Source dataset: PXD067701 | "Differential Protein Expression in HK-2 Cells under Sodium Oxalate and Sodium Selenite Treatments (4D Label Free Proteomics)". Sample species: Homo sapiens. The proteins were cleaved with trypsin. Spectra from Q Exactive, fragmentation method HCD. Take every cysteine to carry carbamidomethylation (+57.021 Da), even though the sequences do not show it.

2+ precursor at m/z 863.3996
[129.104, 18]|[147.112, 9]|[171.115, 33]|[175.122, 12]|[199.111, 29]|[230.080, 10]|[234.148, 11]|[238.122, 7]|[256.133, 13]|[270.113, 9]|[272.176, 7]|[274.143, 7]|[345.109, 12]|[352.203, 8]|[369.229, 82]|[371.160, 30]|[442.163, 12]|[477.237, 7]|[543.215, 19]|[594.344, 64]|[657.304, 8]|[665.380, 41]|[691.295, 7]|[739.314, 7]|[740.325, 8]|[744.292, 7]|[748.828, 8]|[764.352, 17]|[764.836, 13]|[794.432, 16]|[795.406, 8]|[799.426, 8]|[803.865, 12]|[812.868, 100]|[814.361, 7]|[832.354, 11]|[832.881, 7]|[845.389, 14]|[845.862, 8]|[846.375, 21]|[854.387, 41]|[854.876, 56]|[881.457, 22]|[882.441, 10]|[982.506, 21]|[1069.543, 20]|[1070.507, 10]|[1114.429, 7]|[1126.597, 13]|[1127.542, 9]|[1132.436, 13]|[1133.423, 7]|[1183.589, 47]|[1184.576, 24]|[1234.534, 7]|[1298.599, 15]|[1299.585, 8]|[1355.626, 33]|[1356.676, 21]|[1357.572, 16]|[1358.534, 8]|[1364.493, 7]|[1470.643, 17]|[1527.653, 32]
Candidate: TPGN[+0.9840]GDGGSTSEAPQPPR, 0.99
Molecular formula: C69H108N22O30
Monoisotopic mass: 1724.7602 Da
Precursor mass error: +14.2 ppm
Backbone bonds with an ion: 15 of 17
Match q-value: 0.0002
From protein: Mortality factor 4-like protein 2 (MORF4L2, Q15014)
Residues: 82-99
Neutral mass: 1724.785 Da
Order taken from the database: P14-Q15
Annotation:
175.122 y(1)
272.176 y(2)
369.229 y(3)
594.344 y(5)
665.380 y(6)
794.432 y(7)
881.457 y(8)
982.506 y(9)
1069.543 y(10)
1183.589 y(12)
1298.599 y(13)
1355.626 y(14)
1470.643 y(15)
764.352 y(16)²⁺
812.868 y(17)²⁺
199.111 b(2)
256.133 b(3)
371.160 b(4)
543.215 b(6)
744.292 b(9)
1132.436 b(13)
1357.572 b(15)
352.203 y(3)-NH3
803.865 y(17)-H2O²⁺
238.122 b(3)-H2O
1114.429 b(13)-H2O
171.115 a(2)
854.387 precursor-H2O²⁺
854.876 precursor-NH3²⁺
230.080 int GN[+0.9840]G
270.113 int PGN[+0.9840]
345.109 int GN[+0.9840]GD
442.163 int PGN[+0.9840]GD